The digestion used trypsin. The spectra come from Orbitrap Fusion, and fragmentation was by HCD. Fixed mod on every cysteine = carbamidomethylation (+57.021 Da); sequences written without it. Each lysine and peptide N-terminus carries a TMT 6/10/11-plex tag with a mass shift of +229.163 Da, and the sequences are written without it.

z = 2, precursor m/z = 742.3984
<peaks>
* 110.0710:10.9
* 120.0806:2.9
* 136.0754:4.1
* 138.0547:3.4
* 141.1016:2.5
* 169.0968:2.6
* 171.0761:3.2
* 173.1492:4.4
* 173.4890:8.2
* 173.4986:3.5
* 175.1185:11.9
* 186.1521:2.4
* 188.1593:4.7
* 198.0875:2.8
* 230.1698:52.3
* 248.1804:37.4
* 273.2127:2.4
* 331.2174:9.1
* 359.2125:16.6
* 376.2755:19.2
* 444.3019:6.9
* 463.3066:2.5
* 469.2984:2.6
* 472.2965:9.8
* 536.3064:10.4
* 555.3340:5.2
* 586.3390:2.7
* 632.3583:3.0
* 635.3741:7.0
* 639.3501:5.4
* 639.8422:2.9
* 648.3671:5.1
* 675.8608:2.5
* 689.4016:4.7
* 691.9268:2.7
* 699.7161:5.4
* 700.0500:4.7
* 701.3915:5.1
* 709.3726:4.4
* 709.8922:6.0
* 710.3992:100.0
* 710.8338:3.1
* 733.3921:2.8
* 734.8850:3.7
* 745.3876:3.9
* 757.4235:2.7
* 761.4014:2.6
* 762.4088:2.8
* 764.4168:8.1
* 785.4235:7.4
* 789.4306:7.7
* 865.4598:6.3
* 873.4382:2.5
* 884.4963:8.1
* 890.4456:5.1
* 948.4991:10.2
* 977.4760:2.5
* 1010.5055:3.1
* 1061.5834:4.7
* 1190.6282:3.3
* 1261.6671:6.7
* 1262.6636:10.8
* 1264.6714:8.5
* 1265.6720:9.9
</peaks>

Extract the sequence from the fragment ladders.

The precursor, m/z 742.3984 with charge state 2+, has neutral mass 1482.782 Da.

y ladder, starting at 19.018 for water plus a proton, read from the C-terminus:
y1 376.2755: +357.2577 = K(+229.16)
y2 536.3064: +160.0309 = C(+57.02)
y3 635.3741: +99.0677 = V
y4 764.4168: +129.0427 = E
y5 865.4598: +101.0430 = T
Going from the last y ion to the whole peptide (MH+): 618.33 = an unassigned stretch

Take a proton (1.007) as the start and read the b series from the N-terminus:
b1 359.2125: +358.2052 = E with the terminal +229.16
b2 472.2965: +113.0840 = L/I
b? 948.4991: +476.2026 = an unassigned stretch
Subtract the last b ion from the whole peptide (MH+, less water): 517.28 = a gap consistent with C(+57.02) + K(+229.16)

Between the cleavages of b 472.2965 and y 865.4598, by the precursor mass: 147.04 = M(+15.99)

The sequence assigned to this spectrum is ELM[Oxidation]TEVCK, and its computed mass is 1482.783 Da. The masses do not tell L from I, so that choice is not read from the ladders.

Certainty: 0.99
Annotation:
m/z 710.3992: p-64^2+
m/z 230.1698: whole tag
m/z 376.2755: y(1)
m/z 359.2125: b(1)
m/z 536.3064: y(2)
m/z 948.4991: b(6)
m/z 472.2965: b(2)
m/z 331.2174: a(1)
m/z 764.4168: y(4)
m/z 884.4963: b(6)-64
m/z 785.4235: b(5)-64
m/z 635.3741: y(3)
m/z 444.3019: a(2)
m/z 865.4598: y(5)
m/z 555.3340: b(3)-64
m/z 1061.5834: y(7)-64
m/z 733.3921: p-18^2+